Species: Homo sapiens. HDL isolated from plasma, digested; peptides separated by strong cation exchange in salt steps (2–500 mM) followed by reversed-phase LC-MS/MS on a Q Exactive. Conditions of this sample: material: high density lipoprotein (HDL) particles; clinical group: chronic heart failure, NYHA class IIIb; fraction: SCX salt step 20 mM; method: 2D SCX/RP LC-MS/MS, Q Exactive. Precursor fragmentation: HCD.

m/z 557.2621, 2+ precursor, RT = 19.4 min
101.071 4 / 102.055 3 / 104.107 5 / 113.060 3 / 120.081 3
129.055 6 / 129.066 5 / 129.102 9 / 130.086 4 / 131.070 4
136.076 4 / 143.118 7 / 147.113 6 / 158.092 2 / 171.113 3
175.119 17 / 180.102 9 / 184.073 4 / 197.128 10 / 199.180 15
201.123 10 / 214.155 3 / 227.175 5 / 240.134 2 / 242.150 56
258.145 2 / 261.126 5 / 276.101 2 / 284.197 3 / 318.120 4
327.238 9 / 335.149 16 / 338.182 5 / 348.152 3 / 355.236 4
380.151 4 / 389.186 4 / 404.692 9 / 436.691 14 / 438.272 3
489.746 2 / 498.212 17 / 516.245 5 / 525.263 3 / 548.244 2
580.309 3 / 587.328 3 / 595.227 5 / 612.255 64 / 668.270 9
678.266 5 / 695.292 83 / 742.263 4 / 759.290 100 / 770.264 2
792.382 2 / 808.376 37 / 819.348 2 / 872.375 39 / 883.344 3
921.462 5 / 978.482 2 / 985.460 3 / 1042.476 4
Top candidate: AGLIM[Oxidation]NYC[Carbamidomethyl]R
Posterior probability: 99%
PTMs: oxidation on M5 and carbamidomethylation on C8; Chemical formula: C46H76N14O14S2; Calculated mass: 1112.5107 Da; Share of listed intensity explained: 81%; Bonds covered: 8 of 8; Species: Homo sapiens; Order taken from the database: none
What each peak is: a2 101.07; b2 129.07; imm Y 136.08; internal GL-CO 143.12; y1-NH3 158.09; internal GL 171.11; y1 175.12; internal LI-CO 199.18; a3 214.16; internal LI 227.18; b3 242.15; internal IM[Oxidation] 261.13; internal GLI 284.20; y2-NH3 318.12; a4 327.24; y2 335.15; y5-CH4SO++ 348.15; b4 355.24; y5++ 380.15; y6-CH4SO++ 404.69; y6++ 436.69; b5-CH4SO 438.27; y3 498.21; parent-CH4SO++ 525.26; y4-NH3 595.23; y4 612.26; y5-CH4SO 695.29; y5-NH3 742.26; y5 759.29; y6-CH4SO 808.38; y6 872.38; y7-CH4SO 921.46; y8-CH4SO 978.48; y7 985.46; y8 1042.48